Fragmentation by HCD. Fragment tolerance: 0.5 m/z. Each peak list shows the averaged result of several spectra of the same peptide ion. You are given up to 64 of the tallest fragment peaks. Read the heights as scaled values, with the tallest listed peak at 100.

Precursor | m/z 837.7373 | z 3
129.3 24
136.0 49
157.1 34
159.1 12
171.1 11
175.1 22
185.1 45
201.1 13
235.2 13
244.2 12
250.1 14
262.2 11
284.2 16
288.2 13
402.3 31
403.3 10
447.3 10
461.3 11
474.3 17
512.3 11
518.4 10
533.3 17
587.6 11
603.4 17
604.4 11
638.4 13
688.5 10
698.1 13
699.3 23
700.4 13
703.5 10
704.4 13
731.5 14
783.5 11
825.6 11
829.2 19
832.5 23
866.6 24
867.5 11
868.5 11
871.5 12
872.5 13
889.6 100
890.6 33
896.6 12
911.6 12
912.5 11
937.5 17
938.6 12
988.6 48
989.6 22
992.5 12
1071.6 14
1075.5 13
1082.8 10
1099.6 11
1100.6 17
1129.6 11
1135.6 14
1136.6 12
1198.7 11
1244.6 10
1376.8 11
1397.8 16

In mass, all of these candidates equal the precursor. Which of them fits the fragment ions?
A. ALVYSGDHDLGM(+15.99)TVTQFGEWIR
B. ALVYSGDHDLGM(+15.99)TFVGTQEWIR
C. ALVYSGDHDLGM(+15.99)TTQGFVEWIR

B

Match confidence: 99%
Annotated peaks:
175.1 → y1
288.2 → y2
474.3 → y3
603.4 → y4
731.5 → y5
832.5 → y6
889.6 → y7
988.6 → y8
1135.6 → y9
185.1 → b2
284.2 → b3
447.3 → b4
1071.6 → b10
638.4 → b12++
1376.8 → b13
871.5 → y7-H2O
872.5 → y7-NH3
157.1 → a2 or y1-H2O
136.0 → imm(Y)
159.1 → imm(W)
890.6 → y7 13C
1136.6 → y9 13C